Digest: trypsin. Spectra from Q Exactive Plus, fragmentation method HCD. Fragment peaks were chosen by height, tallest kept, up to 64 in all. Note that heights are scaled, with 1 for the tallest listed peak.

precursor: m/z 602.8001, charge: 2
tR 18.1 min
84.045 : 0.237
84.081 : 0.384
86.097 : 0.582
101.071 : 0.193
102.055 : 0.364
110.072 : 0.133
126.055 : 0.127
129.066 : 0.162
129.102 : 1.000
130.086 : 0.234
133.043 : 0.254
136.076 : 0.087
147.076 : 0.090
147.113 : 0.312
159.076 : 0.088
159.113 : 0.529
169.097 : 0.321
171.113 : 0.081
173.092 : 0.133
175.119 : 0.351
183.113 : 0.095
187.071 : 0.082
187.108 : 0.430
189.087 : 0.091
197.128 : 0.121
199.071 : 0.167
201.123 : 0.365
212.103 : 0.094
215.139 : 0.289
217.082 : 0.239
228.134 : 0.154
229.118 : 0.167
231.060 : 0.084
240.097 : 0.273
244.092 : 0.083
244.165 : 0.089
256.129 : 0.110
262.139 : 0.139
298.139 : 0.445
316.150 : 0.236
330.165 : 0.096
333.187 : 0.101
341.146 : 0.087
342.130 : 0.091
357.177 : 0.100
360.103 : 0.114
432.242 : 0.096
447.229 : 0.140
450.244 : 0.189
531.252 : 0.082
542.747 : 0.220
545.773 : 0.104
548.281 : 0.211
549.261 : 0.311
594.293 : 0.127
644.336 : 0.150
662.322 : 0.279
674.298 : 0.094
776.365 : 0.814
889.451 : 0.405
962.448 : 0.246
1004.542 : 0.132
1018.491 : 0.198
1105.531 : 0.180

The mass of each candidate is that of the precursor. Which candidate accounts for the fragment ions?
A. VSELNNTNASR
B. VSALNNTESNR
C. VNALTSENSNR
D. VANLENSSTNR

Option A. Ion types: b and y; matched: 11 for A, 4 for B, 2 for C and 3 for D.

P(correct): 0.99
Identified fragments:
ion	m/z
Imm-E-18	84.045
Imm-L/I	86.097
Imm-E	102.055
a2	159.113
b2-18	169.097
y1	175.119
b2	187.108
b3-18	298.139
b3	316.150
internal-SEL	330.165
y3	333.187
internal-ELN	357.177
y4	447.229
y5-17	531.252
y5	548.281
parent-17(2+)	594.293
y6	662.322
y7	776.365
y8	889.451
y9	1018.491
y10	1105.531